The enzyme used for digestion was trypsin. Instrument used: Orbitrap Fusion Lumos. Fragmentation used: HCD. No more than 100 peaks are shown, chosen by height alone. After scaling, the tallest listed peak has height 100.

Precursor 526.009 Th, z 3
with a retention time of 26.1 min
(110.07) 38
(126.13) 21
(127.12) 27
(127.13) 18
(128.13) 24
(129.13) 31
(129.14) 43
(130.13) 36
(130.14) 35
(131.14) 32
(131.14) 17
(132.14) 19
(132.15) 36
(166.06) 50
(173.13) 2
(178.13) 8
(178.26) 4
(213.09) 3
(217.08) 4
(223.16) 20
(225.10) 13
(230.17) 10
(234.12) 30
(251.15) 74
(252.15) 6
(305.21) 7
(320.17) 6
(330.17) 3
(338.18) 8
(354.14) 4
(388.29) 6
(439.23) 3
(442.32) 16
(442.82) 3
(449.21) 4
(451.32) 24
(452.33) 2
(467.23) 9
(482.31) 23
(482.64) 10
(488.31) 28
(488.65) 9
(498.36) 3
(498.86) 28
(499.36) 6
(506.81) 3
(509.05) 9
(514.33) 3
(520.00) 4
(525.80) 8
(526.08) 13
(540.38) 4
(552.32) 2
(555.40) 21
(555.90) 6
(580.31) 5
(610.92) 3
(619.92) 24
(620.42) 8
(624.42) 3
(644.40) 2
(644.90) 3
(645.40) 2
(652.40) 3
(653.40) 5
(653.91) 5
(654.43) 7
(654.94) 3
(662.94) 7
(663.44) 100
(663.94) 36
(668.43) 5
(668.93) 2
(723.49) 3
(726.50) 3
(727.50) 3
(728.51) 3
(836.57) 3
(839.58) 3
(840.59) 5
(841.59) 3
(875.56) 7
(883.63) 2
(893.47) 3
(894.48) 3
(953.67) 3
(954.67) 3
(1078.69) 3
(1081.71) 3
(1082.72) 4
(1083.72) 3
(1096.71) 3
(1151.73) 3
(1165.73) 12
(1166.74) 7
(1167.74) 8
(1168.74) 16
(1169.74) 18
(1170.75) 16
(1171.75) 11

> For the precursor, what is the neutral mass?
1575.005 Da, calculated as (m/z − 1.00728) × 3.

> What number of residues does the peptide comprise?
A total of 8 residues.

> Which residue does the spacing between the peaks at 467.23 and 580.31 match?
Between the peaks lies a gap of 113.08, matching leucine or isoleucine (L/I), for which the residue mass is 113.08.

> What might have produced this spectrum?
IHSEILK[TMTpro]K[TMTpro] (very high, 99%)

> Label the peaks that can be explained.
ion	m/z
y1	451.32
y2	883.63
y2(2+)	442.32
y3(2+)	498.86
y4(2+)	555.40
y5(2+)	619.92
y6(2+)	663.44
y7(3+)	488.31
b2	251.15
b3	338.18
b4	467.23
b5	580.31
y5-H2O(2+)	610.92
b3-H2O	320.17
b4-H2O	449.21
a2	223.16
a4	439.23
a5	552.32
precursor-H2O(3+)	520.00
internal SE	217.08
internal HS	225.10
internal SEI	330.17
internal HSE	354.14
Imm-H	110.07
tag ion	305.21
tag reporter	126.13
tag reporter	127.12
tag reporter	127.13
tag reporter	128.13
tag reporter	129.13
tag reporter	129.14
tag reporter	130.13
tag reporter	130.14
tag reporter	131.14
tag reporter	131.14
tag reporter	132.14
tag reporter	132.15
b2 M+1	252.15
y2(2+) M+1	442.82
y1 M+1	452.33
y7(3+) M+1	488.65
y3(2+) M+1	499.36
y4(2+) M+1	555.90
y5(2+) M+1	620.42
y6(2+) M+1	663.94